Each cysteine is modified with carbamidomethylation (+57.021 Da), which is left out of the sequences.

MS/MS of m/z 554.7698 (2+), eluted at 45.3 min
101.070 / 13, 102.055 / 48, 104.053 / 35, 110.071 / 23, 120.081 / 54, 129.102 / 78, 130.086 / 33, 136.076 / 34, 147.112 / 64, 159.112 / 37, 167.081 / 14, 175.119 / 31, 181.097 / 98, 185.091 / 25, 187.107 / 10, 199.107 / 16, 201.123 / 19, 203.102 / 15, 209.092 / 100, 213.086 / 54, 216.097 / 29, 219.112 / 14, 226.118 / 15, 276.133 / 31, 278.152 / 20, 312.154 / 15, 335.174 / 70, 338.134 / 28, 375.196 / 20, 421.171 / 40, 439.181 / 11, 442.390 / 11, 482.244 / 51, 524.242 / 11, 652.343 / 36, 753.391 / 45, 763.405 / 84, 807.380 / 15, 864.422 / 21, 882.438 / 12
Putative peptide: EPETVAFGMK
Confidence in the match: firm, 99%
Could also be: n/a
Mods: none | Molecular formula: C49H77N11O16S | Precursor error: -1.8 ppm | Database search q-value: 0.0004 | Protein: AAA+ ATPase domain-containing protein (HMPREF9195_02261, A0AA87NSS3) | Protein positions: 31-40 | Residues the ladder does not order: E1-P2, V5-A6
Assignments:
mz,ion
102.055,a1
104.053,immonium M
120.081,immonium F
129.102,y1-H2O
130.086,y1-NH3
147.112,y1
199.107,a2
201.123,TV internal
209.092,b2-H2O
219.112,AF internal
276.133,AFG internal
278.152,y2
335.174,y3
338.134,b3-H2O
439.181,b4-H2O
482.244,y4
652.343,y6
753.391,y7
864.422,y8-H2O
882.438,y8

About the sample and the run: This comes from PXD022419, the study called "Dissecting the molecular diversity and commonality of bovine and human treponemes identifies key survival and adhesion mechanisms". Sample conditions: material: cell pellet. Digestion was done with trypsin. Instrument: Q Exactive.